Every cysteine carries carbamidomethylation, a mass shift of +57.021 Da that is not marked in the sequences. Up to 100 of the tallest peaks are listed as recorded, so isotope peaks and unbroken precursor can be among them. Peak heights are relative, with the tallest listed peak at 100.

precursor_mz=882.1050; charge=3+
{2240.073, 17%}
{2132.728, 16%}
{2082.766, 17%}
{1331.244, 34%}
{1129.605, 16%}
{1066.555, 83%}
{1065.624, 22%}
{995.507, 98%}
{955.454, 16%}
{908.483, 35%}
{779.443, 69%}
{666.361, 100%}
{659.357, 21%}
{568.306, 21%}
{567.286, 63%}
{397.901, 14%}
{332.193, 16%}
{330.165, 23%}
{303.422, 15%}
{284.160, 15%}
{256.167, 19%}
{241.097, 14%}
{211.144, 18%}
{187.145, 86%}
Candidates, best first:
#1 TIDYTNLISNLDNTASEIVTYQR (90%)
Modifications: none
Monoisotopic mass: 2643.3028 Da
Mass error: -3.6 ppm
Protein match: Protein CASP (BJF96_g9611, A0A2J8EUH4)
Position in protein: 43-65
Taxon: Verticillium dahliae
Precursor neutral mass: 2643.293 Da
Order taken from the database: T1-D3, Y4-T14, T20-R23
Explained peaks:
* 567.29 = y(4)
* 666.36 = y(5)
* 779.44 = y(6)
* 908.48 = y(7)
* 995.51 = y(8)
* 1066.56 = y(9)
* 330.17 = b(3)
* 187.15 = a(2)

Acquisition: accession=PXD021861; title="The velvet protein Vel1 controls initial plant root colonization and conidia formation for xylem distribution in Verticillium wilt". Source species: Verticillium dahliae JR2. Recorded for this sample: strain: JR2; material: mycelium; medium: potato dextrose medium; time: 72 h growth; extract: GFP-Trap affinity pull-down. Protein digestion was performed with trypsin. Mass spectrometer used: Q Exactive HF. Note that fragments of known charge are reported as if singly charged.